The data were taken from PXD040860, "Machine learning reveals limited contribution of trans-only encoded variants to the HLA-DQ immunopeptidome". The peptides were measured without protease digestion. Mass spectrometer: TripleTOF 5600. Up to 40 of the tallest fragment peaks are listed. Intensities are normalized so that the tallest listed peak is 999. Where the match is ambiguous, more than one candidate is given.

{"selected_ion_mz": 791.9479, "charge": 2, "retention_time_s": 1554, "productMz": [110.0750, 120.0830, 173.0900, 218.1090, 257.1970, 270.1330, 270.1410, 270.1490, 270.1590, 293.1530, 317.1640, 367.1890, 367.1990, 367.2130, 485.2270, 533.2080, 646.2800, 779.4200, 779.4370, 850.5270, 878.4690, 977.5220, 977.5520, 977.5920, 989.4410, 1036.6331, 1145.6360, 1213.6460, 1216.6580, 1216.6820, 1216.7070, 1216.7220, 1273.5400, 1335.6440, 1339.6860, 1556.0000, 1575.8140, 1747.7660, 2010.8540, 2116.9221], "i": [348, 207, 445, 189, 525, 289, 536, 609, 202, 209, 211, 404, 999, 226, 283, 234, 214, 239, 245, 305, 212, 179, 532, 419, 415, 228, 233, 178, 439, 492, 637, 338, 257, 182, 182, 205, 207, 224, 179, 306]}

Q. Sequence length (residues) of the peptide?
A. The peptide has 17 residues.

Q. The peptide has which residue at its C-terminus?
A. Glycine, written G.

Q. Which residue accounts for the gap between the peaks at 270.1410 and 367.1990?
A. The gap comes to 97.0580. The residue that fits is proline (P), residue mass 97.0528.

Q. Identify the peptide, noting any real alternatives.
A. VVAPAGFHVVPAAPPPG [near certain]

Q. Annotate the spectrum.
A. {"y4": 367.1990, "y3": 270.1410, "b10": 977.5520, "b13": 1216.6820, "y2": 173.0900, "y13": 1216.6580, "b8": 779.4200, "b12": 1145.6360, "b9": 878.4690, "imm. F": 120.0830}

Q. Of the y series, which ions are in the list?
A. y2, y3, y4 and y13.